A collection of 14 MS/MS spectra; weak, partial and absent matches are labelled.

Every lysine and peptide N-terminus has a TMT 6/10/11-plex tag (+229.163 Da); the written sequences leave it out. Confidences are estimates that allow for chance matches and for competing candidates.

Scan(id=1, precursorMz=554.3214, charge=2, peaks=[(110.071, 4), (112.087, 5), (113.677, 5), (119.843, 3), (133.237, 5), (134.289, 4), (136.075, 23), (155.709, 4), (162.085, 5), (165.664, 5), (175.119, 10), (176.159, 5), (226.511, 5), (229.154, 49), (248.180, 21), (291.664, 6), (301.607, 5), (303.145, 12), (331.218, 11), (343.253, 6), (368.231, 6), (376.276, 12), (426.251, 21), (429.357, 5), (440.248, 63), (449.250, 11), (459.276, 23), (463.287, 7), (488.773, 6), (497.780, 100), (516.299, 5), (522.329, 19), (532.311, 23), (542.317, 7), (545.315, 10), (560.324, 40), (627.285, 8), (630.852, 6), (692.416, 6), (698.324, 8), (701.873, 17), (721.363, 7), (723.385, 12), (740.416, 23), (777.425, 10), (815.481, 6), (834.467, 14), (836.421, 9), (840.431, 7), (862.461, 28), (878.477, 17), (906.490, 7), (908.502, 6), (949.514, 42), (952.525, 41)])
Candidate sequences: not identified

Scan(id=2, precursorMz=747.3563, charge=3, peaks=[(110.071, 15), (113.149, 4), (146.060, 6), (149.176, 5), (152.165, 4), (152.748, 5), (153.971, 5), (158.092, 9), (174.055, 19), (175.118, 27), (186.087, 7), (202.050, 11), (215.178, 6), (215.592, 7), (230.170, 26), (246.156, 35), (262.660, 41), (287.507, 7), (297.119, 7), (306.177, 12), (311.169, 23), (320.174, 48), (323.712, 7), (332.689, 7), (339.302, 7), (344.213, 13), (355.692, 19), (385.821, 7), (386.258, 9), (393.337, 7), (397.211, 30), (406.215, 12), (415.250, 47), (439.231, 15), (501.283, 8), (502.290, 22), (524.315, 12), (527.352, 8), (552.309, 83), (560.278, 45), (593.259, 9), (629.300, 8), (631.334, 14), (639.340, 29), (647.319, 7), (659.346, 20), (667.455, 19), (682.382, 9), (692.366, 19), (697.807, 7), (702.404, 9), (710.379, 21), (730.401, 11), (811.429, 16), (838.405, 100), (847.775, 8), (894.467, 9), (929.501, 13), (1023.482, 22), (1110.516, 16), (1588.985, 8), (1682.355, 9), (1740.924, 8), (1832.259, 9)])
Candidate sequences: unassigned

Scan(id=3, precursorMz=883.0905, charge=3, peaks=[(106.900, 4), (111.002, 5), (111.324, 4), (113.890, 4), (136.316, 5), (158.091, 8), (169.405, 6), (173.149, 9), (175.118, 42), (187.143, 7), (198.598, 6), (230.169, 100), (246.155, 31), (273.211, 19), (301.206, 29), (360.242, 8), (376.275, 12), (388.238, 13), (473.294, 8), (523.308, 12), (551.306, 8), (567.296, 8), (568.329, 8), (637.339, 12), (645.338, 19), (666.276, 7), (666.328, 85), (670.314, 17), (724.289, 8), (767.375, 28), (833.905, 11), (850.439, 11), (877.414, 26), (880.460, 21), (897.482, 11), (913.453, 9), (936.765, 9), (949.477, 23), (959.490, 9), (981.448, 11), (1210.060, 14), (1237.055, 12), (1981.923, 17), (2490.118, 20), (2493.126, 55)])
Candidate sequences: unknown

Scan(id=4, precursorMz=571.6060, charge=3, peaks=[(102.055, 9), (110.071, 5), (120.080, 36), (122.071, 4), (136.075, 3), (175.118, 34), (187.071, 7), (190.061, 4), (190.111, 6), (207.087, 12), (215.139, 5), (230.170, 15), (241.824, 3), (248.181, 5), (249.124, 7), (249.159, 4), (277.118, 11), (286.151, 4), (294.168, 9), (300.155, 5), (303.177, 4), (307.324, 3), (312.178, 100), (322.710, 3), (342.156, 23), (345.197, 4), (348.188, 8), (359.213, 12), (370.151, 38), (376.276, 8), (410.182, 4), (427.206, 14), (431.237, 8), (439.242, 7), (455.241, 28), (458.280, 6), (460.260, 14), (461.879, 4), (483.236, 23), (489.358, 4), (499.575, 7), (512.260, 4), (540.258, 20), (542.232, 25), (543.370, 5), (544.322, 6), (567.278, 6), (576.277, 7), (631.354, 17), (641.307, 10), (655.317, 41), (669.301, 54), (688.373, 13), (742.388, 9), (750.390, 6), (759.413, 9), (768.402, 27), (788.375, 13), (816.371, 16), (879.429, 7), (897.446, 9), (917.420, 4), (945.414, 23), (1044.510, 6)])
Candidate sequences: unidentified

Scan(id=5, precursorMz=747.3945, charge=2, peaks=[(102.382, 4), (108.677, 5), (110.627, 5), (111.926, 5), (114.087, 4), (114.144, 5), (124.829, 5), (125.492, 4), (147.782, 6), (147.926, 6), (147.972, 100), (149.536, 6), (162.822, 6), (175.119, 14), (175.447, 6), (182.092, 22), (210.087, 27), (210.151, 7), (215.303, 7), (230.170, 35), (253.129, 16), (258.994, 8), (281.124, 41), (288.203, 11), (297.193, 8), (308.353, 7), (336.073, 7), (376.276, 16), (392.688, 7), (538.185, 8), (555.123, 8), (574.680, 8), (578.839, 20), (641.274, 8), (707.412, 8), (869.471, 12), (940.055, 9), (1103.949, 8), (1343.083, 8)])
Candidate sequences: unassigned

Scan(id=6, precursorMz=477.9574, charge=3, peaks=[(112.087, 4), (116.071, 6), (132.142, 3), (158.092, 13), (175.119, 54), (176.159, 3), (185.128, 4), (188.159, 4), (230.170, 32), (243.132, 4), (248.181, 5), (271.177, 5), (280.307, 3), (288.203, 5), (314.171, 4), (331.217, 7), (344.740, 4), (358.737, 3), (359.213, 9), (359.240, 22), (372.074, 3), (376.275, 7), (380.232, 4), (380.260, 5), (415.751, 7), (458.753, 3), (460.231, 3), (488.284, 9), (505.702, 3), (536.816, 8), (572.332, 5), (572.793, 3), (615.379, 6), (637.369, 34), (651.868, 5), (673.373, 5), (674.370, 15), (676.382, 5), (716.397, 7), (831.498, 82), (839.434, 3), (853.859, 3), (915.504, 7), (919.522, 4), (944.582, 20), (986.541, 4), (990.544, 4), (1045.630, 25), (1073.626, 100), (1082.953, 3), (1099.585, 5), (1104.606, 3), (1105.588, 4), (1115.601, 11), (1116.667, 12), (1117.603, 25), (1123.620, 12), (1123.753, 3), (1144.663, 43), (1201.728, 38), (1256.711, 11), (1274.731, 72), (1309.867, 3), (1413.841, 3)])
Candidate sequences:
1. EKDIEALR: strong
Fragment annotation: 112.087 is imm R-NH3; 158.092 is y1-NH3; 175.119 is y1; 185.128 is int. AL; 230.170 is intact tag; 243.132 is int. IE; 271.177 is y2-NH3; 288.203 is y2; 314.171 is int. IEA; 331.217 is a1; 358.737 is b2++; 359.213 is b1; 359.240 is y3; 488.284 is y4; 716.397 is y6; 831.498 is b3; 944.582 is b4; 1045.630 is a5; 1073.626 is b5; 1116.667 is a6; 1144.663 is b6

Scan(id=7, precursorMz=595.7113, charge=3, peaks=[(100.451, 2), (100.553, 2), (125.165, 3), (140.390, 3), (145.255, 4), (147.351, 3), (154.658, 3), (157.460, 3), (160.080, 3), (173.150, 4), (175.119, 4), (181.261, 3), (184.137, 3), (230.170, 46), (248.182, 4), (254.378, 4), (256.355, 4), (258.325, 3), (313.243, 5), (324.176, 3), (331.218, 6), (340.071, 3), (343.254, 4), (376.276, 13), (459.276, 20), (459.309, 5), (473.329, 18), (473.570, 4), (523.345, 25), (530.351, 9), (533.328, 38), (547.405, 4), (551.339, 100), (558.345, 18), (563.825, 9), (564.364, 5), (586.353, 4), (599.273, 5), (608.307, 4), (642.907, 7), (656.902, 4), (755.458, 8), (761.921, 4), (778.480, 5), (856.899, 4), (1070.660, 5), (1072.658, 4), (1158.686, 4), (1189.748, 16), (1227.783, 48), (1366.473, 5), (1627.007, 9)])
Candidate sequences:
1. TQVPGGSVKPK: moderate
Fragment annotation: 230.170 is intact tag; 331.218 is b1; 376.276 is y1; 459.276 is b2; 473.329 is y2; 530.351 is a3; 558.345 is b3; 656.902 is b9++; 755.458 is int. PGGSVK; 1227.783 is y8

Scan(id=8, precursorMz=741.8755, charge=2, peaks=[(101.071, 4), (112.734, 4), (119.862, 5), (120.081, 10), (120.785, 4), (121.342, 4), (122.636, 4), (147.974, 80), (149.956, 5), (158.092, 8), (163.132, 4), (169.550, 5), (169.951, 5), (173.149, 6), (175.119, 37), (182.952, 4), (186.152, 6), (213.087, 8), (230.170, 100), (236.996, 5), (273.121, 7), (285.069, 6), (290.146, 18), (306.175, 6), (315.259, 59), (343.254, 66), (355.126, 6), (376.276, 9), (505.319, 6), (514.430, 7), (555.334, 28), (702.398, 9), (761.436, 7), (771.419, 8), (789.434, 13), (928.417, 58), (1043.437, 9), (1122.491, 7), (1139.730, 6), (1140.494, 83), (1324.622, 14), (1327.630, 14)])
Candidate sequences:
1. LPDFSFQEDR: very strong
Fragment annotation: 101.071 is imm Q; 120.081 is imm F; 158.092 is y1-NH3; 175.119 is y1; 213.087 is int. PD; 230.170 is intact tag; 273.121 is y2-NH3; 290.146 is y2; 315.259 is a1; 343.254 is b1; 555.334 is b3; 702.398 is b4; 761.436 is a5; 771.419 is b5-H2O; 789.434 is b5; 928.417 is y7; 1043.437 is y8; 1122.491 is y9-H2O; 1140.494 is y9

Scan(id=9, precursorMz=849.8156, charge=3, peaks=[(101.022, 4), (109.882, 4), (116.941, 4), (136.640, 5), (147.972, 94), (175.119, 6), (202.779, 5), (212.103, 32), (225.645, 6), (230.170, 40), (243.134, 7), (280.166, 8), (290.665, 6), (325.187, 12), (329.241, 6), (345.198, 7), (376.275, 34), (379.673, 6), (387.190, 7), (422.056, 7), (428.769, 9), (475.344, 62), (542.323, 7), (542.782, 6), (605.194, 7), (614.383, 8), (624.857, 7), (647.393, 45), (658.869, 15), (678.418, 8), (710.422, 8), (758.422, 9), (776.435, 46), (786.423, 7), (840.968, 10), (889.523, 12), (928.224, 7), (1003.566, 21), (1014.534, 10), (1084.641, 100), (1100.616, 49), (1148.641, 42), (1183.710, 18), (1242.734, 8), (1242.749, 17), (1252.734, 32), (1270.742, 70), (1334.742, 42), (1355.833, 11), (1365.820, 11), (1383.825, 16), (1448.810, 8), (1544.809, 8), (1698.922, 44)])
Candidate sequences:
1. M(ox)KGELDVSLPNIEGDVK: very strong
Fragment annotation: 230.170 is intact tag; 325.187 is int. LPN; 376.275 is y1; 475.344 is y2; 647.393 is y4; 658.869 is b8-H2O++; 758.422 is y5-H2O; 776.435 is y5; 889.523 is y6; 1003.566 is y7; 1084.641 is b6-CH4SO; 1100.616 is y8; 1148.641 is b6; 1183.710 is b7-CH4SO; 1270.742 is b8-CH4SO; 1334.742 is b8; 1383.825 is b9-CH4SO

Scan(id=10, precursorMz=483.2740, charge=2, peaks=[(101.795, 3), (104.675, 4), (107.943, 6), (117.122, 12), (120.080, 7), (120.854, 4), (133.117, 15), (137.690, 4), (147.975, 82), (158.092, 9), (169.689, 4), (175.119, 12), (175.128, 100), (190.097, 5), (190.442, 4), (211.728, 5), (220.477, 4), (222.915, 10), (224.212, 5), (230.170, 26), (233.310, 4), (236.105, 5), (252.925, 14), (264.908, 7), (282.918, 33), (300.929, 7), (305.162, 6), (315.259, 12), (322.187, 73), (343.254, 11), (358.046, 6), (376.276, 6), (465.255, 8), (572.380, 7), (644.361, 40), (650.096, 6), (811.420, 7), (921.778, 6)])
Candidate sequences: unidentified

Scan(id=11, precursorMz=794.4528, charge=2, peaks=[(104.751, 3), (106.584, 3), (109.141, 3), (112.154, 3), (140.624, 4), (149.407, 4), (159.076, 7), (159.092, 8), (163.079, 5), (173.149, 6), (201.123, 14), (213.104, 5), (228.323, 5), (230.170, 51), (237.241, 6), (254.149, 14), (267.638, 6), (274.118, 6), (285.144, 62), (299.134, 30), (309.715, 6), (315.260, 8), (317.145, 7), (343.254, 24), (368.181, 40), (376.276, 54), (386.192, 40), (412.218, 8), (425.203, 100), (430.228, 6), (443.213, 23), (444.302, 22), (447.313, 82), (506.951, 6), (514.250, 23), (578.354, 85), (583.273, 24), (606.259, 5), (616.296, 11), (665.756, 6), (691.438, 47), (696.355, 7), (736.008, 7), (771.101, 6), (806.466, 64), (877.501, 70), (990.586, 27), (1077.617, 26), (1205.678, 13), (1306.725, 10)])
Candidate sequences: unknown

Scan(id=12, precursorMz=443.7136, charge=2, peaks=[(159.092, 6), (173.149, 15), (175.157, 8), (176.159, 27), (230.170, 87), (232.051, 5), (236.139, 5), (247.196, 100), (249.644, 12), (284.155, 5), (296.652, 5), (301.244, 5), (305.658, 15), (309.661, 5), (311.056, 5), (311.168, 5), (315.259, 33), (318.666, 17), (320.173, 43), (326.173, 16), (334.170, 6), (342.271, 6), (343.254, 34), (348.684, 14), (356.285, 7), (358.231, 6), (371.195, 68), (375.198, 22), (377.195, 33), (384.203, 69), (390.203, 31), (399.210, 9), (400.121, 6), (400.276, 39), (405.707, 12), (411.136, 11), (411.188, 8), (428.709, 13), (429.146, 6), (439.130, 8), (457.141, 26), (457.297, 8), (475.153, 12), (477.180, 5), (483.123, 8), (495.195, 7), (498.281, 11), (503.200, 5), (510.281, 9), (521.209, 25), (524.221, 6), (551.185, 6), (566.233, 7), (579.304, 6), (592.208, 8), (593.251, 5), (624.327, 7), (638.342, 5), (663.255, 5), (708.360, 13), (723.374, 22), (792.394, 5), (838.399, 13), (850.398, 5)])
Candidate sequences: not identified

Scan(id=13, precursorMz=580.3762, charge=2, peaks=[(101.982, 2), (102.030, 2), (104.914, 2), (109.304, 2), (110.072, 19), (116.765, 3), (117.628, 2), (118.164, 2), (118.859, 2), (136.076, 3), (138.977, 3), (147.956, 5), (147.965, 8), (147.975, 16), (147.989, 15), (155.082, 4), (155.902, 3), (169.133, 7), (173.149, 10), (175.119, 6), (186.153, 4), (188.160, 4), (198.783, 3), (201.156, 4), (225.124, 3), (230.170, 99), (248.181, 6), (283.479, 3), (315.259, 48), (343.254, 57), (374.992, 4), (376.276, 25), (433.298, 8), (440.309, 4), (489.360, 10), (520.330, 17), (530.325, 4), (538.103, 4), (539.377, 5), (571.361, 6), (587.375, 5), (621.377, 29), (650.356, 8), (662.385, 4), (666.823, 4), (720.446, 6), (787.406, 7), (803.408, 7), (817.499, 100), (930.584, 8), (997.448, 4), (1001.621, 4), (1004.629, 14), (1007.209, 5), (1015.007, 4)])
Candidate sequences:
1. LPVTSGK: strong
Fragment annotation: 230.170 is intact tag; 315.259 is a1; 343.254 is b1; 376.276 is y1; 433.298 is y2; 440.309 is b2; 520.330 is y3; 539.377 is b3; 621.377 is y4; 720.446 is y5; 817.499 is y6

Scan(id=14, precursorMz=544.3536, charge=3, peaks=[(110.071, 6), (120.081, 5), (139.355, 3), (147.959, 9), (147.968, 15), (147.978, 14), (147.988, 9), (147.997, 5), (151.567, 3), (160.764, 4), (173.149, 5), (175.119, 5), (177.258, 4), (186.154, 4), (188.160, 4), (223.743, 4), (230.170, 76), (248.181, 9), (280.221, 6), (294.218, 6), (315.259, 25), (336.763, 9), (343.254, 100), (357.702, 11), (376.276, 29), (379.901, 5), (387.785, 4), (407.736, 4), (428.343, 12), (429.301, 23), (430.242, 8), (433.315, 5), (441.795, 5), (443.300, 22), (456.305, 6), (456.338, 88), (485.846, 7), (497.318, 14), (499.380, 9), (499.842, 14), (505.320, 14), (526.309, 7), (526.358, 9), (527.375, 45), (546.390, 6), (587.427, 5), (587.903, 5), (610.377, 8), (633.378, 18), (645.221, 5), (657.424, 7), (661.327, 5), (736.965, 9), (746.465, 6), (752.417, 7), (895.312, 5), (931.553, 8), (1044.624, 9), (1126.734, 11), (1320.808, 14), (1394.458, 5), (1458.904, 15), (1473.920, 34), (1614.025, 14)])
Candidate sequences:
1. KLGQLQEK: strong
Fragment annotation: 230.170 is intact tag; 294.218 is b1++; 376.276 is y1; 443.300 is b4++; 499.842 is b5++; 505.320 is y2; 587.427 is b1; 633.378 is y3; 746.465 is y4; 1044.624 is y7; 1126.734 is b6

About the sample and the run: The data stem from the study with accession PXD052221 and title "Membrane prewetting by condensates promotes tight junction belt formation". Organism(s): Canis lupus familiaris. The peptides result from digestion with trypsin. The mass spectrometer used for acquisition was Orbitrap Fusion Lumos.